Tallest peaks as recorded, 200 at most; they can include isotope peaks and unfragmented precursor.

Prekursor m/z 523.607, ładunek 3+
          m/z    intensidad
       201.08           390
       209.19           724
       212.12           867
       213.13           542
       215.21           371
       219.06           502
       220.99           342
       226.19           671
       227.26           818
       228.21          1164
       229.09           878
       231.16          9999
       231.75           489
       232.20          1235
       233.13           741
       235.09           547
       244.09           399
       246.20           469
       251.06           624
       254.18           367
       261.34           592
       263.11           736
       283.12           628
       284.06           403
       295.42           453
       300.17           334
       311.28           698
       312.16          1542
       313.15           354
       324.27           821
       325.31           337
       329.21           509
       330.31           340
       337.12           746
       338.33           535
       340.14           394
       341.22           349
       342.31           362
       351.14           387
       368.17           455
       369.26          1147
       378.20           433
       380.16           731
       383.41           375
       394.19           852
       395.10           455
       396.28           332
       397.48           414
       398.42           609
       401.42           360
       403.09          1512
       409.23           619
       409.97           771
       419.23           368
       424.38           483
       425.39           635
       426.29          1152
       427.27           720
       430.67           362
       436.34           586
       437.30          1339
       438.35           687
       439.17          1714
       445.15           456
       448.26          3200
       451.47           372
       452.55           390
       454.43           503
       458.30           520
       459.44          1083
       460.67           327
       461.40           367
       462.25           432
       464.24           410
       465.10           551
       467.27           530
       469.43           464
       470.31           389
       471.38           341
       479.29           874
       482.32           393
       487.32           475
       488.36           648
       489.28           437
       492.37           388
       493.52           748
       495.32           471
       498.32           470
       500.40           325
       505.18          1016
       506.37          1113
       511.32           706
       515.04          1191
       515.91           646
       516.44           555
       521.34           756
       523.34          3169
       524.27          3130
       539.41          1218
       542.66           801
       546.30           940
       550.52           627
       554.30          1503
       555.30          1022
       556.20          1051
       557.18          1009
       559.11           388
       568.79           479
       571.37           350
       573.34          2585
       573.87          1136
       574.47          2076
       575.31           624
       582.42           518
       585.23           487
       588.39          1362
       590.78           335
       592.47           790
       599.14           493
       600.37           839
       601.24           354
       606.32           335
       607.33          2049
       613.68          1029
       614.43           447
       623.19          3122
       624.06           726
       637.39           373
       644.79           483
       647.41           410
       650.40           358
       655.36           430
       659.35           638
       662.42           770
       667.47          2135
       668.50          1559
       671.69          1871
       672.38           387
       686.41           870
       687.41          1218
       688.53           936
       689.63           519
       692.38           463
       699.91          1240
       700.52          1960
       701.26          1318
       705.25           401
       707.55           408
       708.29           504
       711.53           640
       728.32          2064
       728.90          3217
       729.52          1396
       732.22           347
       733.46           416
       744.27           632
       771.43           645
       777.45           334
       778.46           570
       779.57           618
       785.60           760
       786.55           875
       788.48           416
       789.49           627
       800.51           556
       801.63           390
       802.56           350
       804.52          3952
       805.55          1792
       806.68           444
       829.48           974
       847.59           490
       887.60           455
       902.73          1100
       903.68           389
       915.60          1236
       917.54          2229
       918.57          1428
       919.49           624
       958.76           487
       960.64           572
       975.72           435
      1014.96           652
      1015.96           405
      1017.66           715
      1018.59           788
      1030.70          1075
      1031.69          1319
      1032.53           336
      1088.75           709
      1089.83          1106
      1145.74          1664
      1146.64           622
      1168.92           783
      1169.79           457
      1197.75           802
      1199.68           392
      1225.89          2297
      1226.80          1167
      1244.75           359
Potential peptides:
  LGGPVDILHLDAHPD (99%)
Calculated monoisotopic mass: 1567.7995 Da | Explained intensity: 29% | Bond coverage: 13 of 14 | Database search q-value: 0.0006
Ions assigned:
| m/z | ion |
|---|---|
| 231.16 | y2 |
| 368.17 | y3 |
| 439.17 | y4 |
| 554.30 | y5 |
| 667.47 | y6 |
| 804.52 | y7 |
| 403.09 | y7^2 |
| 917.54 | y8 |
| 459.44 | y8^2 |
| 1030.70 | y9 |
| 1145.74 | y10 |
| 573.34 | y10^2 |
| 1244.75 | y11 |
| 623.19 | y11^2 |
| 671.69 | y12^2 |
| 448.26 | y12^3 |
| 699.91 | y13^2 |
| 728.32 | y14^2 |
| 228.21 | b3 |
| 424.38 | b5 |
| 539.41 | b6 |
| 902.73 | b9 |
| 805.55 | y7 M+1 |
| 903.68 | b9 M+1 |
| 918.57 | y8 M+1 |
| 1146.64 | y10 M+1 |

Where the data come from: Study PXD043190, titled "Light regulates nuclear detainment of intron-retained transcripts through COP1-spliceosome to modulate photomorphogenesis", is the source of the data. Taxon: Arabidopsis thaliana. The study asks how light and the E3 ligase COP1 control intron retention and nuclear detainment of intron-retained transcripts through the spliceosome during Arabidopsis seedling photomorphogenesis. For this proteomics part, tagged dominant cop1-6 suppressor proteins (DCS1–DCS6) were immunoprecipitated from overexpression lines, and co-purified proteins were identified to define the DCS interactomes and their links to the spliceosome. Proteolysis was carried out with trypsin. Instrument: Orbitrap Fusion; fragmentation: HCD. The fragment scans are low resolution (about ±0.5 m/z).